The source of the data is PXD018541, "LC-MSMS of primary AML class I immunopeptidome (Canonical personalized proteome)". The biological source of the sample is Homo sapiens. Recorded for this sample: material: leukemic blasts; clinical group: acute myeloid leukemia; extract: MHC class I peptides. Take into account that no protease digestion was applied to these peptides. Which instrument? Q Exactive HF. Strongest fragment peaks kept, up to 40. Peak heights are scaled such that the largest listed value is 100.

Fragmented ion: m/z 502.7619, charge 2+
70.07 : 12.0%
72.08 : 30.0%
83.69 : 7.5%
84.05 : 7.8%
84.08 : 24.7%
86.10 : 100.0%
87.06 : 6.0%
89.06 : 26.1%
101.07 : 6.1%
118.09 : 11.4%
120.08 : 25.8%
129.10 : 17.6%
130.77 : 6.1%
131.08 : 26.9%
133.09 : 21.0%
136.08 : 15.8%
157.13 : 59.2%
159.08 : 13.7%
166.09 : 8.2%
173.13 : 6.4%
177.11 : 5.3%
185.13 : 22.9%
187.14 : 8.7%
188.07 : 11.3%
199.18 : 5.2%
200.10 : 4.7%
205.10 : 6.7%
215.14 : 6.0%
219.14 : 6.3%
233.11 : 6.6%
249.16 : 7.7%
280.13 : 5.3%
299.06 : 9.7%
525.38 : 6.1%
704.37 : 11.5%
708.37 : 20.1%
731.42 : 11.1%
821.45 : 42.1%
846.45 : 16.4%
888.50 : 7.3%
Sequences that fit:
#1 SADGTVRIW | 0.70
#2 SADGTVRLW | 0.15
Matched peaks (top candidate): immonium V at 72.08; immonium L/I at 86.10; a2 at 131.08; b2 at 159.08; y1 at 205.10; y6 at 731.42; y7 at 846.45